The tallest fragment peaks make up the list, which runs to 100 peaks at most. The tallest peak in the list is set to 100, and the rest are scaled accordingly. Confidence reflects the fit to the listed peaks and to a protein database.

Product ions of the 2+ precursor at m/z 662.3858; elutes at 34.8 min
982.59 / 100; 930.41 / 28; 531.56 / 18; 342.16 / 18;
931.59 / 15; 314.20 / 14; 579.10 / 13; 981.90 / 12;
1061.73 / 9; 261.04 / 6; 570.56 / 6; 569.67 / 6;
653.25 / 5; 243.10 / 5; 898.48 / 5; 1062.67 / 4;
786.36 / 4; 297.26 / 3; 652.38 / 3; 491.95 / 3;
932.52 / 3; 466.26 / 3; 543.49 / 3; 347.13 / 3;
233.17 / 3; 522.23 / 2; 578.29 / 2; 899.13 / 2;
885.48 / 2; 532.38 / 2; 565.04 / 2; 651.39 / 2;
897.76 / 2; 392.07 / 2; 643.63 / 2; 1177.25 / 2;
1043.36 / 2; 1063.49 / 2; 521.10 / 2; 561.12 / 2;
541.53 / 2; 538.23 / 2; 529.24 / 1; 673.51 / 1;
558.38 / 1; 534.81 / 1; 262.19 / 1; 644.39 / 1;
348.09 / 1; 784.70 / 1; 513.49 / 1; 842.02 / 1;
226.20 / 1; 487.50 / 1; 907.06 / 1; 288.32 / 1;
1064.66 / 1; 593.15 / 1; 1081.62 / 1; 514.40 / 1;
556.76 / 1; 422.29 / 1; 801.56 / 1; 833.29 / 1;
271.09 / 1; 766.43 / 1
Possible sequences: {"AGNVPVIDANILK": "secure, 99%"}
Chemical formula: C59H102N16O18
Error: +0.9 ppm
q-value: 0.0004
Organism: Anaerotignum neopropionicum
Residues whose order the peaks leave open: A1-N3, D8-K13
Fragment annotation: 982.59 y9; 342.16 b4; 314.20 a4; 243.10 b3; 786.36 y7; 491.95 y9^2; 885.48 y8; 651.39 b7

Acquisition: The study covers Acetobacterium wieringae and Anaerotignum neopropionicum DSM 3847. Experimental condition: strain: Acetobacterium wieringae strain JM + Anaerotignum neopropionicum DSM 3847; material: cell pellet; treatment: carbon monoxide with 20 mM acetate; medium: basal medium with 1 mM formate, 0.1 g/L yeast extract, 20 mM acetate, CO/N2/CO2 (50:30:20) headspace; time: day 15; extract: SDS lysate, in-gel trypsin digest; fraction: gel slice 2. Protease used: trypsin. Recorded with CID fragmentation (instrument: LTQ Orbitrap). Fragment tolerance: 0.5 m/z.